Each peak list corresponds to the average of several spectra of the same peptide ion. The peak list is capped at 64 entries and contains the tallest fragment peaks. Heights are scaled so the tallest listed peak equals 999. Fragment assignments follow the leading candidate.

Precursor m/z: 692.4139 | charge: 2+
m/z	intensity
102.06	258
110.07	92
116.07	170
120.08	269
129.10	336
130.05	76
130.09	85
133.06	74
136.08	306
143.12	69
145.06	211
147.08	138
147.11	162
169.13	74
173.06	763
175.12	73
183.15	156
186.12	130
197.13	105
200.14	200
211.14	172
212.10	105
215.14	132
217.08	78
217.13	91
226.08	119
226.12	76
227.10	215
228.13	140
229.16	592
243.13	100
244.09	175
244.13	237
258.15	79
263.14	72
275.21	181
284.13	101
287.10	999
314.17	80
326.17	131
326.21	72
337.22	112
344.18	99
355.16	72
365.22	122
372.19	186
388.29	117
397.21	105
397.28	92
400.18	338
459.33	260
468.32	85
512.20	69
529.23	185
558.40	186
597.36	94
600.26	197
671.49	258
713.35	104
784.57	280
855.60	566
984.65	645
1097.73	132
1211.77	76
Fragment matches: immonium E at 102.06, y1-H2O at 129.10, y1-NH3 at 130.09, a1 at 145.06, y1 at 147.11, b1 at 173.06, internal NL-CO at 200.14, internal LE-CO at 215.14, internal NL at 228.13, internal LE at 243.13, y2 at 275.21, b2 at 287.10, internal LEA at 314.17, a3 at 372.19, y3 at 388.29, internal ALLV at 397.28, b3 at 400.18, y4 at 459.33, b4-NH3 at 512.20, b4 at 529.23, y5 at 558.40, b5 at 600.26, y6 at 671.49, b6 at 713.35, y7 at 784.57, y8 at 855.60, y9 at 984.65, y10 at 1097.73, y11 at 1211.77
Assignment: (carb)-ENLEALLVALKK
Match probability: 99%
Formula: C62H110N16O19; Monoisotopic mass: 1382.8133 Da; Intensity explained: 61%; Bond coverage: 11 of 11; Organism: Escherichia coli; Residues the ladder does not order: none

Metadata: Material from Escherichia coli was analysed. Fragmentation was done with HCD.